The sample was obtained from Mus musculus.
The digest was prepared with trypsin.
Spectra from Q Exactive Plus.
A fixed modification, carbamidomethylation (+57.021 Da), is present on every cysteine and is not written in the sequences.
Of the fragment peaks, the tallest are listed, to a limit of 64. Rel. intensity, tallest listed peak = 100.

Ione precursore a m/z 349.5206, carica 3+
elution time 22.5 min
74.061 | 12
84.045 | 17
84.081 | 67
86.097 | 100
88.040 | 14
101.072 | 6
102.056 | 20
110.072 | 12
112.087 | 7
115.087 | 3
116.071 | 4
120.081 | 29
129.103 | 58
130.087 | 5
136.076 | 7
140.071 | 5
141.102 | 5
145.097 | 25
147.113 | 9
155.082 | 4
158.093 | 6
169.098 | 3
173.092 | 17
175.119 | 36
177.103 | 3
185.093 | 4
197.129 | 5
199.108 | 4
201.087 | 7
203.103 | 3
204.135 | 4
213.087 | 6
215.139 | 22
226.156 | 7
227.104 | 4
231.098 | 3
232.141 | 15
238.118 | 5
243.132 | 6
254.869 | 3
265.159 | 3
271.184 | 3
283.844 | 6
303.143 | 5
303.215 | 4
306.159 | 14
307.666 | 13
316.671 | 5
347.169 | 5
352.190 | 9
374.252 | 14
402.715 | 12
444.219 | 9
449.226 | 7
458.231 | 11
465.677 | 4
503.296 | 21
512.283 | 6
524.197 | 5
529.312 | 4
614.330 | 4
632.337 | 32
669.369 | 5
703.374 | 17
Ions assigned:
175.119: y1
303.215: y2
374.252: y3
503.296: y4
632.337: y5
316.671: y5^2
703.374: y6
352.190: y6^2
402.715: y7^2
243.132: b2
158.093: y1-17
614.330: y5-18
307.666: y5-18^2
458.231: y8-18^2
215.139: a2
74.061: imm(T)
84.045: imm(E-18)
84.081: imm(K-17)
86.097: imm(L/I)
102.056: imm(E)
112.087: imm(R-17)
Putative IDs:
* LETAEEAKR - 99%
Modified residues: none | Precursor error: -0.4 ppm | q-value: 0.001 | Protein: Myosin-9 (Myh9, Q8VDD5) | Peptide ends: one end was not made by the enzyme | Residues whose order the peaks leave open: L1-E2